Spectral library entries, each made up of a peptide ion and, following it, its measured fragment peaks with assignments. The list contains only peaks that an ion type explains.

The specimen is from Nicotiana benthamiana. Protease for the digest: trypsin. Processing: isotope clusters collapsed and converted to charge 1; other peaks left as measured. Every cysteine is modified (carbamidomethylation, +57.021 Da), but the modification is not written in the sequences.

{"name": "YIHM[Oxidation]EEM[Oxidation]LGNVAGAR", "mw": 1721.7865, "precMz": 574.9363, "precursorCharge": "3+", "mzs": [102.055,110.071,136.076,175.119,186.123,214.118,249.160,303.177,374.214,473.282,587.326,627.321,644.347,757.433,819.332,902.368,948.357,966.369,1186.515], "intensities": [0.102,0.144,0.381,0.374,0.088,0.078,0.196,0.331,1.000,0.356,0.532,0.224,0.863,0.224,0.756,0.342,0.170,0.951,0.095], "ann": ["immonium E","immonium H","immonium Y","y1","internal NV-CO","internal NV","a2","y3","y4","y5","y6","y7-NH3","y7","y8","b6","b7-CH4SO","b7-H2O","b7","b10-CH4SO"]}
Confidence in the match: 99%

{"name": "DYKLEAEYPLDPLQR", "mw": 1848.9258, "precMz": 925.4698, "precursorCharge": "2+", "mzs": [101.071,136.076,175.119,251.103,279.097,292.166,389.183,407.193,442.267,496.287,502.266,513.314,520.276,628.341,649.318,692.358,720.357,741.428,838.477,849.398,916.472,1001.542,1012.460,1112.565,1130.584,1201.619,1222.592,1312.655,1330.662,1337.624,1443.749,1571.842,1734.905,1849.937], "intensities": [0.022,0.054,0.080,0.034,0.017,0.021,0.034,0.056,0.016,0.021,0.078,0.619,0.137,0.038,0.094,0.017,0.057,0.020,0.402,0.069,0.029,0.245,0.107,0.016,0.195,0.263,0.019,0.025,0.317,0.110,0.239,0.128,0.071,1.000], "ann": ["immonium Q","immonium Y","y1","a2","b2","internal YK","b3-H2O","b3","internal KLEA","y4-NH3","b4-H2O","y4","b4","y5","b5","a6","b6","y6","y7","b7","precursor-H2O 2+","y8","b8","y9-H2O","y9","y10","b10","y11-H2O","y11","b11","y12","y13","y14","precursor"]}
Confidence in the match: 99%

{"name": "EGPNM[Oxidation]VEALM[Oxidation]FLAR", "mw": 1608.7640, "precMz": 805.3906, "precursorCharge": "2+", "mzs": [120.081,175.119,246.156,380.156,381.140,506.308,527.191,528.179,626.257,653.344,766.428,773.466,837.465,902.509,966.507,1001.576,1065.576,1148.616,1212.614,1262.661,1359.709,1423.706], "intensities": [0.251,0.331,0.154,0.190,0.127,0.152,0.547,0.131,0.125,0.206,0.259,0.139,0.476,0.521,1.000,0.265,0.595,0.122,0.185,0.314,0.211,0.412], "ann": ["immonium F","y1","y2","b4-H2O","b4-NH3","y4","b5-H2O","b5-NH3","b6-H2O","y5","y6","y7-CH4SO","y7","y8-CH4SO","y8","y9-CH4SO","y9","y10-CH4SO","y10","y11-CH4SO","y12-CH4SO","y12"]}
Confidence in the match: 99%